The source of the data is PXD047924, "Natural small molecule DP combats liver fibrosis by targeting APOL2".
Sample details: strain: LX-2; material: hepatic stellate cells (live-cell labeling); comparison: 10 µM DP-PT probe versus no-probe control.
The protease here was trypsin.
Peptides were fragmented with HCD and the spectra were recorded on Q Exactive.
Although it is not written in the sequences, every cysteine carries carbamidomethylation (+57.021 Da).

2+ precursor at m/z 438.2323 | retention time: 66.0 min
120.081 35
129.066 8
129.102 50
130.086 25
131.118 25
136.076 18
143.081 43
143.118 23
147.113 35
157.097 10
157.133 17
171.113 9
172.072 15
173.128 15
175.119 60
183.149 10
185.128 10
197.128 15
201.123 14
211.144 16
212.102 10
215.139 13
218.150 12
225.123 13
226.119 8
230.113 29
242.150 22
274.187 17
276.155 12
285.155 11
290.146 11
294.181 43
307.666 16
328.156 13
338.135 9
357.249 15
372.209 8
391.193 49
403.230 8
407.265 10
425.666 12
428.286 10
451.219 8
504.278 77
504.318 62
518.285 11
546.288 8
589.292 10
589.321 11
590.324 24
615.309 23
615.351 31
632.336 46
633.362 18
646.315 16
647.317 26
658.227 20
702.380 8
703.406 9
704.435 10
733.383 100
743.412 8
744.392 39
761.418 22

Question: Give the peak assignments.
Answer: 143.081 [b1]; 175.119 [y1]; 226.119 [b2-H2O]; 290.146 [y2]; 307.666 [y5-H2O(2+)]; 391.193 [y3]; 504.278 [y4]; 615.309 [y5-NH3]; 632.336 [y5]; 733.383 [y6]

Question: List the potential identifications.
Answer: {"(carb)-VTQLTDR": "90%"}

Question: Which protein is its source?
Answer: Desmoplakin (DSP, P15924), residues 860 to 866.